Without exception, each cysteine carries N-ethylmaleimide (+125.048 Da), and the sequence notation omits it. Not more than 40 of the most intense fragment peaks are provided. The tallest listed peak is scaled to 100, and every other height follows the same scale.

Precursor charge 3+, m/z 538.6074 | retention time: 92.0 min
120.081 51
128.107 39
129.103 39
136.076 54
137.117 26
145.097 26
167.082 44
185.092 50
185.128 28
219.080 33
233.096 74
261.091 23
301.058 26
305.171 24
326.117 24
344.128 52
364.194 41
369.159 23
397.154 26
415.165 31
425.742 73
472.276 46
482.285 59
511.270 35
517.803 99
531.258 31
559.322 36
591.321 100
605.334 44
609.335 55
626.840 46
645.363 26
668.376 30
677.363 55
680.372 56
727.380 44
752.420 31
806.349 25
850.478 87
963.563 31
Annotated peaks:
- 185.128: y_1 +R[+10.0083]
- 472.276: y_4 +SLS
- 609.335: y_5 +H
- 305.171: y_5++
- 680.372: y_6 +A
- 850.478: y_8 +GL
- 425.742: y_8++
- 963.563: y_9 +L
- 482.285: y_9++
- 517.803: y_10++ +A
- 591.321: y_11++ +M[+15.9949]
- 626.840: y_12++ +A
- 677.363: y_13++ +T
- 261.091: b_2 +EM
- 559.322: y_11-CH4SO++
- 645.363: y_13-CH4SO++
- 344.128: b_3-H2O
- 415.165: b_4-H2O
- 233.096: a_2
- 219.080: AM[+15.9949] internal
Likeliest peptide: EMTAM[+15.9949]ALGLAHSLSR[+10.0083] (99%)
Elemental formula: C60[13C]6H114N16[15N]4O22S2
Precursor error: +3.9 ppm
Bonds covered: 10 of 14
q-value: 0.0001

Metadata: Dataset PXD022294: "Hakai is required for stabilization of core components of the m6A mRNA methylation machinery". organism=Drosophila melanogaster. Experimental condition: strain: S2R+; material: cells; silac mix: Hakai knockdown (heavy) vs lacZ control knockdown (light), forward. Proteins were digested with trypsin. Mass spectrometer Q Exactive Plus, fragmentation HCD.